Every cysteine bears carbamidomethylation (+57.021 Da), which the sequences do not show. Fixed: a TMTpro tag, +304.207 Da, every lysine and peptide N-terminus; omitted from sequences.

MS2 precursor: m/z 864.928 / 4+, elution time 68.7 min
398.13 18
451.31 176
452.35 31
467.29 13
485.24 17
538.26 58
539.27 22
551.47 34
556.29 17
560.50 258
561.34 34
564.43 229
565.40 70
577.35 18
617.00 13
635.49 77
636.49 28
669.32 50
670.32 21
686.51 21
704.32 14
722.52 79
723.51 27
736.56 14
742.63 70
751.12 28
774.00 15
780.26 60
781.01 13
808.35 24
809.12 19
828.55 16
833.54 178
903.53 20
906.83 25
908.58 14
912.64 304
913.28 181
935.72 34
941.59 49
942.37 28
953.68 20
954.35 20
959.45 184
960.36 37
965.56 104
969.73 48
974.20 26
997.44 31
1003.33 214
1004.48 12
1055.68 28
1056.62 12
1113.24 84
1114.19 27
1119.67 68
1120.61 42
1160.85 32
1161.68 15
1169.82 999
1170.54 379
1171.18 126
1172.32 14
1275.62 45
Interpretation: CESEEKEDGGGCYDIPNWSALK (prob. 99%)
Modifications: only the fixed ones
Calculated monoisotopic mass: 3455.6795 Da
Cleavages seen: 9 of 21
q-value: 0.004
Source protein: Glycogen debranching enzyme (AGL, P35573)
Residues the ladder does not order: C1-K6, E7-C12, P16-W18
What each peak is:
451.31,y1
452.35,y1 iso1
560.50,y7++
564.43,y2
565.40,y2 iso1
635.49,y3
636.49,y3 iso1
686.51,b6++
722.52,y4
723.51,y4 iso1
912.64,y14-H2O++
974.20,b12++
1055.68,b13++
1113.24,b14++
1119.67,y7
1120.61,y7 iso1
1169.82,b15++

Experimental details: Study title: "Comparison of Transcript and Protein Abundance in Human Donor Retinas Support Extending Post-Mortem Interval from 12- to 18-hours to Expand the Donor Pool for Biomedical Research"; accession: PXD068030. The sample is from Homo sapiens. Retina punches were lysed in SDS/TEAB by bead beating and sonication, then S-Trap trypsin digested and TMTpro 16-plex labelled. The mixture was split into 20 online high-pH fractions, then run on low-pH 140-min RP LC on an Orbitrap Eclipse with SPS-MS3. Recorded for this sample: material: retina (macular punch inferior to fovea); mixed in multiplex: post-mortem interval 12 h and 18 h, 7 donors; fraction: high pH fraction 27% acetonitrile. Proteins were proteolysed with trypsin. Instrument used: Orbitrap Eclipse. Fragmentation used: CID. Fragment masses are of low resolution, good to about 0.5 m/z.